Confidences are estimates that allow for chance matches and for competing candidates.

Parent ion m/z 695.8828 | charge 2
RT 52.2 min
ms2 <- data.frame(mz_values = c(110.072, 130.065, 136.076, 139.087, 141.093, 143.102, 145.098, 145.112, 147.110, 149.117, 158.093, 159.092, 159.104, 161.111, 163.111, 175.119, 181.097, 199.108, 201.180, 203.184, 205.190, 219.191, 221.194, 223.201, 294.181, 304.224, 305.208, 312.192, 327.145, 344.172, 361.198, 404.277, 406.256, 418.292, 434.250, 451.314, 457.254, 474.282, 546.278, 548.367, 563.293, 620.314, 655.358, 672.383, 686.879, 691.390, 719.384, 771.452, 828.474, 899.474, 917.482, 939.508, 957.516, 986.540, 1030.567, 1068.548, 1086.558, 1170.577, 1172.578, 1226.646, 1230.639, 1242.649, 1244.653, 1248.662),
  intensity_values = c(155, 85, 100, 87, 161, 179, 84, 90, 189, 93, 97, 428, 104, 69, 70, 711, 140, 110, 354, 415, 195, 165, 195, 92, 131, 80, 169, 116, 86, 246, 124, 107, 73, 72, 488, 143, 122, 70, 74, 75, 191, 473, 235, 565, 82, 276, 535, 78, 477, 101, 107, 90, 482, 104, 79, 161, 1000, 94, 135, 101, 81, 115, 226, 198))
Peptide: [+304.2054]-EEGVPTLWR (0.99)
Modified residues: an iTRAQ 8-plex tag on the N-terminus
Calculated monoisotopic mass: 1389.7559 Da
Mass error: -3.5 ppm
Share of listed intensity explained: 53%
Bonds covered: 7 of 8
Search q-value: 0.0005
Peaks accounted for: 175.119 (y1), 361.198 (y2), 474.282 (y3), 672.383 (y5), 771.452 (y6), 828.474 (y7), 957.516 (y8), 434.250 (b1), 563.293 (b2), 620.314 (b3), 719.384 (b4), 917.482 (b6), 1030.567 (b7), 158.093 (y1-NH3), 344.172 (y2-NH3), 457.254 (y3-NH3), 655.358 (y5-NH3), 939.508 (y8-H2O), 899.474 (b6-H2O), 406.256 (a1), 691.390 (a4), 686.879 (precursor-H2O^2+), 181.097 (int PT-H2O), 199.108 (int PT), 294.181 (int PTL-H2O), 312.192 (int PTL), 159.092 (immonium W)

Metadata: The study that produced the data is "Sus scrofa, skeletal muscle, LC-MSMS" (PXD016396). Organism: Sus scrofa domesticus. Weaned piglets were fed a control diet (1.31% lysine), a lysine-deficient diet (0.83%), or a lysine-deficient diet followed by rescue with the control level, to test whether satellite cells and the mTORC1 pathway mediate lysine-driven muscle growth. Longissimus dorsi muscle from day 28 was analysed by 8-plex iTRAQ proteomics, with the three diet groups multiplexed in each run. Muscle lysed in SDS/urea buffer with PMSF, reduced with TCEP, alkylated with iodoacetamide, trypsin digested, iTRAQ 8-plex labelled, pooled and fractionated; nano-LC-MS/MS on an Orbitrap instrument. Sample details: run type: fraction series; strain: Duroc x Landrace x Large White crossbred; material: longissimus dorsi skeletal muscle; multiplexed diets: control (1.31% lysine), lysine deficiency (0.83% lysine), lysine rescue, pooled reference; fraction: 14. enzyme=trypsin. Mass spectrometer: Orbitrap Fusion. Fragmentation method: HCD.